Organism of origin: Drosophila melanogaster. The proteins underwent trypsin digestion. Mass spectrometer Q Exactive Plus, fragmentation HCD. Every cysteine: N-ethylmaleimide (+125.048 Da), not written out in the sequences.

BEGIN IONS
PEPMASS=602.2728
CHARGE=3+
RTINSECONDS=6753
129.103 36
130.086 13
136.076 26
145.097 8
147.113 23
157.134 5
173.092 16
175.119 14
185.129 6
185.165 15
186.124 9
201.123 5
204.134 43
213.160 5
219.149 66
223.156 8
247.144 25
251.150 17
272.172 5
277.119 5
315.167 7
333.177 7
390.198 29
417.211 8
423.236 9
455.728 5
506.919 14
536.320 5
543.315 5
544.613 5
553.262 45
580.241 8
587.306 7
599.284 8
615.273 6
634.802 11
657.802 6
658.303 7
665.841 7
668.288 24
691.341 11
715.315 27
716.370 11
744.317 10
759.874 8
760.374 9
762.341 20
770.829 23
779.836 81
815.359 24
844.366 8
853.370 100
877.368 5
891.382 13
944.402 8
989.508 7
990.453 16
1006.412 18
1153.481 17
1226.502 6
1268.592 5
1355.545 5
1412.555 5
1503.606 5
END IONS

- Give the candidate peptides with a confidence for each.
  VFEDRDVEFDYGEGK
P(correct): 0.99
Next best: nothing close

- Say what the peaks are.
  129.10 (y1-H2O) | 130.09 (y1-NH3) | 136.08 (immonium Y) | 147.11 (y1) | 186.12 (y2-H2O) | 204.13 (y2) | 219.15 (a2) | 247.14 (b2) | 277.12 (internal FE) | 315.17 (y3-H2O) | 333.18 (y3) | 390.20 (y4) | 553.26 (y5) | 657.80 (y11++) | 658.30 (y11++ isotope) | 668.29 (y6) | 715.32 (y12++) | 762.34 (b6) | 770.83 (y13-H2O++) | 779.84 (y13++) | 815.36 (y7) | 844.37 (y14-H2O++) | 853.37 (y14++) | 944.40 (y8) | 990.45 (b8)

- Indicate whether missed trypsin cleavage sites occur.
  Yes: after R5 (1 in all).

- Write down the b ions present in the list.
  b2, b6 and b8.

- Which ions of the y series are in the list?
  y1, y2, y3, y4, y5, y6, y7, y8, y11, y12, y13 and y14.